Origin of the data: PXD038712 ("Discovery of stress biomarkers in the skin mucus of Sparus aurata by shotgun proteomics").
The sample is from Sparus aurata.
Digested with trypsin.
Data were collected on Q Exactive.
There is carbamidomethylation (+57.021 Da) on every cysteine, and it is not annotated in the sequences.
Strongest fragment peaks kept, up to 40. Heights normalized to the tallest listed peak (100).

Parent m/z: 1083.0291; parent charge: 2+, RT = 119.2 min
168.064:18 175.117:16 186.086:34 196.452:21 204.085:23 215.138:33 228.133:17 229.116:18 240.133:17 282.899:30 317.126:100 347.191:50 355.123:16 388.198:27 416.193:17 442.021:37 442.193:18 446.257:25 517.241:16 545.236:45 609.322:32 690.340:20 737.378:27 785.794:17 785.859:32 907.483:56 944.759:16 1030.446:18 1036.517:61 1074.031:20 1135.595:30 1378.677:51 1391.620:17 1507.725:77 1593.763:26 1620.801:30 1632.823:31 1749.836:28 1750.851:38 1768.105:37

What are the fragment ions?
347.191 is y3 | 446.257 is y4 | 609.322 is y5 | 737.378 is y6 | 907.483 is y8 | 1036.517 is y9 | 1135.595 is y10 | 1378.677 is y12 | 1507.725 is y13 | 1620.801 is y14 | 1749.836 is y15 | 317.126 is b3 | 416.193 is b4 | 545.236 is b5 | 1030.446 is b9 | 388.198 is a4 | 517.241 is a5 | 186.086 is internal-GQ | 228.133 is internal-QV | 229.116 is internal-VE | 1750.851 is y15 isotope

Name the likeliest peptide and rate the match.
MGQVEIEDQVEGLQYVAEK
Estimated confidence: 0.99

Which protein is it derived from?
dipeptidyl-peptidase IV (DPP9, A0A671ULT1), residues 719 to 737.